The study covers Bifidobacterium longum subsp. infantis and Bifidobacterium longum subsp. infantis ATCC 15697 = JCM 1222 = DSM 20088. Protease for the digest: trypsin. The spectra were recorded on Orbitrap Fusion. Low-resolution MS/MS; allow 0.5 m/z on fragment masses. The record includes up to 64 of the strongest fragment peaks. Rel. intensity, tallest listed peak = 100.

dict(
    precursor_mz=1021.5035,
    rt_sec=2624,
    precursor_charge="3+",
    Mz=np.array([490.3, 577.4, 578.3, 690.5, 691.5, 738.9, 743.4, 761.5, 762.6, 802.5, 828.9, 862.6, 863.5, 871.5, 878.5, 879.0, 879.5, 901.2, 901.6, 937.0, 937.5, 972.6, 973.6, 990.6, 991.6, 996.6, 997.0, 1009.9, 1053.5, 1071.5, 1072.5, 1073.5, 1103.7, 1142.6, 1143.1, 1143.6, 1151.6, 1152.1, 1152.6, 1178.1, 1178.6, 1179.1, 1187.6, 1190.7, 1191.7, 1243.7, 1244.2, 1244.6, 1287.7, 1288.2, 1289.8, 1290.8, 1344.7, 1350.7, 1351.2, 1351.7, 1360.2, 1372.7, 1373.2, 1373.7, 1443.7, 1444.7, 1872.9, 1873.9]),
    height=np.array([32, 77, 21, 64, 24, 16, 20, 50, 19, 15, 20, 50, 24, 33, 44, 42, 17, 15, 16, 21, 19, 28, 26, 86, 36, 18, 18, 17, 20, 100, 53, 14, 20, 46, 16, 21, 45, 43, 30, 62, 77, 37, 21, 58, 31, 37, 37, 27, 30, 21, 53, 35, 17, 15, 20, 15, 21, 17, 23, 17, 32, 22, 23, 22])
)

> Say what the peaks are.
y5 490.3, y6 577.4, y7 690.5, y8 761.5, y9 862.6, y10 990.6, y11 1103.7, y12 1190.7, y13 1289.8, y21(2+) 996.6, b7 743.4, b8 871.5, b10 1071.5, b11 1142.6, b13 1344.7, b14 1443.7, b19 1872.9, b19(2+) 937.0, b23(2+) 1151.6, b25(2+) 1243.7, b28(2+) 1372.7, y27-H2O(2+) 1350.7, b10-H2O 1053.5, b17-H2O(2+) 828.9, b18-H2O(2+) 878.5, b24-H2O(2+) 1178.1, b9 or y10-H2O 972.6, y6 isotope 578.3, y7 isotope 691.5, y8 isotope 762.6, y9 isotope 863.5, y10 isotope 991.6, b10 isotope 1072.5, y12 isotope 1191.7, y13 isotope 1290.8, b14 isotope 1444.7, b19 isotope 1873.9

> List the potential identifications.
#1 SGEAPDWQTVASDVSGSVVSIQTALSNGTAK (confidence 0.99)

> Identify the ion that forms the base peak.
The ion observed at m/z 1071.5 is b10. It represents the first 10 residues (SGEAPDWQTV), charge 1+.

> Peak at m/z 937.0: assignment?
At m/z 937.0: b19(2+), corresponding to the first 19 residues (SGEAPDWQTVASDVSGSVV), charge 2+.

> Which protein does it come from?
Peptidase S1 and S6, chymotrypsin/Hap (Blon_0102, B7GSQ3, Bifidobacterium longum), residues 307 to 337.

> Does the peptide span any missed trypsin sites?
No missed cleavages.